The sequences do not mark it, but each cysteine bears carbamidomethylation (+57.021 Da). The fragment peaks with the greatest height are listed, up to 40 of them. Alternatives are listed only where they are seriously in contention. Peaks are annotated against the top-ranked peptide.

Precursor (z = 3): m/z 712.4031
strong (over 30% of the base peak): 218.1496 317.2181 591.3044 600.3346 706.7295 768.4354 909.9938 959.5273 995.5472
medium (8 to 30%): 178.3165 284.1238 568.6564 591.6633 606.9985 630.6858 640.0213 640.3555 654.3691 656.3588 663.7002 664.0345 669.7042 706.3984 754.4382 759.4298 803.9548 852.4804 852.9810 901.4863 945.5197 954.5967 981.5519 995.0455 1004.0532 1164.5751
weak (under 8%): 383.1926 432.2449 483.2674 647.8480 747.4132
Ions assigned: 218.1496 = y(2); 317.2181 = y(3); 432.2449 = y(4); 600.3346 = y(6); 954.5967 = y(9); 483.2674 = b(9) 2+; 591.3044 = b(11) 2+; 647.8480 = b(12) 2+; 768.4354 = b(14) 2+; 852.4804 = b(16) 2+; 909.9938 = b(17) 2+; 959.5273 = b(18) 2+; 995.0455 = b(19) 2+; 1164.5751 = b(11)-NH3; 759.4298 = b(14)-H2O 2+; 901.4863 = b(17)-NH3 2+; 706.3984 = precursor-H2O 3+; 706.7295 = precursor-NH3 3+; 284.1238 = PAD internal; 383.1926 = PADV internal; 852.9810 = b(16) 2+ isotope; 995.5472 = b(19) 2+ isotope
First choice: GNARPIRAETDLKLPADVAK (very likely, 90%)
Modified residues: none
Theoretical neutral mass: 2134.1859 Da
Precursor mass error: +0.8 ppm
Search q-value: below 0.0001
Measured neutral mass: 2134.187 Da

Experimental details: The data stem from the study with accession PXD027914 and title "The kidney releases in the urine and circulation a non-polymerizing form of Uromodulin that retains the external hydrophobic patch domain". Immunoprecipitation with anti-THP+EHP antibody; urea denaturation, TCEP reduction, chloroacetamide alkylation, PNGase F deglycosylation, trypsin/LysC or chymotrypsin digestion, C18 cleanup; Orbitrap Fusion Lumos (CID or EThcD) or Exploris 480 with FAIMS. Recorded for this sample: organism: Homo sapiens; method: Orbitrap Fusion Lumos, trypsin digest, EThcD. Protease used: trypsin. The technique used to fragment the peptides was HCD.